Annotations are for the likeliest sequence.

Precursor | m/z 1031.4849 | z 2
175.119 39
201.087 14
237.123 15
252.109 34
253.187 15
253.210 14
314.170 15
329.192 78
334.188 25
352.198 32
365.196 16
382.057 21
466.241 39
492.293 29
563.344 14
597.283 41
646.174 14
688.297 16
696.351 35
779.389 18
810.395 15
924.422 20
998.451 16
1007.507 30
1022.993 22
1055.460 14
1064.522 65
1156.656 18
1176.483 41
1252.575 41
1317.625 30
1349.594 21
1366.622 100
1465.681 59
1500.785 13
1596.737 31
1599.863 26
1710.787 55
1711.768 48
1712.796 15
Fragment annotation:
175.119,y1
492.293,y4
1007.507,y9
1064.522,y10
1252.575,y12
1366.622,y13
1465.681,y14
1596.737,y15
1710.787,y16
924.422,y17^2
352.198,b3
466.241,b4
597.283,b5
696.351,b6
810.395,b7
998.451,b9
1349.594,y13-NH3
334.188,b3-H2O
252.109,internal-HN
Call: LTHNMVNGMGPMGTEGLFR, 0.90
Chemical formula: C87H140N26O26S3 | Calculated mass: 2060.9594 Da | Error: -2.0 ppm | Intensity explained: 60% | Cleavages seen: 10 of 18 | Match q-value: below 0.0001 | Source protein: Serine/threonine-protein kinase ATR (Atr, Q9JKK8) | Taxon: Mus musculus | Observed mass: 2060.955 Da | Residues the ladder does not order: L1-T2, G8-M9, P11-E15, G16-F18

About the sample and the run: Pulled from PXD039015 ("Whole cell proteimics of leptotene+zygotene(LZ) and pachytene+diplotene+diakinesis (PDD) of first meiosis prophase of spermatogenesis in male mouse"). Sample species: Mus musculus. Digestion: trypsin. MS2 spectra: HCD, acquired on Q Exactive Plus.